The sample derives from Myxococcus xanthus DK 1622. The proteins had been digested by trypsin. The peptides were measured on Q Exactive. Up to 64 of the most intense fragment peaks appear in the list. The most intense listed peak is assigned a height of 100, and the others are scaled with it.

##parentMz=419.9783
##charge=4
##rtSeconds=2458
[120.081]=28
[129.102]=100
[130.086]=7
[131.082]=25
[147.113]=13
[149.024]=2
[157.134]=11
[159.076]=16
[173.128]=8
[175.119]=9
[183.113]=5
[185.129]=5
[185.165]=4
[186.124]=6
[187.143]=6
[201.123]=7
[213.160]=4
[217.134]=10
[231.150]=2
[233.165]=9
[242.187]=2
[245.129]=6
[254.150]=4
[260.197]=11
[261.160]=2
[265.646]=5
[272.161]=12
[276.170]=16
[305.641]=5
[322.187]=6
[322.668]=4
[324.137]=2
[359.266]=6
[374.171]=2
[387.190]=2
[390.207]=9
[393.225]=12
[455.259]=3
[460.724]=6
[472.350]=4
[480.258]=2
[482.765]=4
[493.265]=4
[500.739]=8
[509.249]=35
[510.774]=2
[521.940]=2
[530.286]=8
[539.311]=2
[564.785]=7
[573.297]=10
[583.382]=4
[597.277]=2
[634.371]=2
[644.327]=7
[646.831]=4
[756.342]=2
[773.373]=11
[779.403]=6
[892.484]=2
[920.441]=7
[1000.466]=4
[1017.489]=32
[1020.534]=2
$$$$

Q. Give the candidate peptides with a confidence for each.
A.
* ISALFKPFENHAFR | almost certain, 99%

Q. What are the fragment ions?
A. y8²⁺ = 509.249, y8 = 1017.489, immonium F = 120.081, internal SA-CO = 131.082, internal SA = 159.076, internal FK = 276.170, b3 = 272.161, y3 = 393.225, internal AL-CO = 157.134, y6 = 773.373, y9²⁺ = 573.297, internal PF-CO = 217.134, internal LF-CO = 233.165, y1 = 175.119, a2 = 173.128, y8-NH3²⁺ = 500.739, y4 = 530.286, y5 = 644.327, y7 = 920.441, y9-NH3²⁺ = 564.785, b2 = 201.123, y7²⁺ = 460.724, y2 = 322.187, internal PF = 245.129, y4²⁺ = 265.646, internal AL = 185.129, b2-H2O = 183.113, b3-H2O = 254.150, y5²⁺ = 322.668, y10²⁺ = 646.831, y8-NH3 = 1000.466, internal PFE = 374.171, y6-NH3 = 756.342, internal LF = 261.160, y6²⁺ = 387.190, y13³⁺ = 521.940

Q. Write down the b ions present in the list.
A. b2 and b3.

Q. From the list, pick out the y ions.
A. y1, y2, y3, y4, y5, y6, y7, y8, y9, y10 and y13.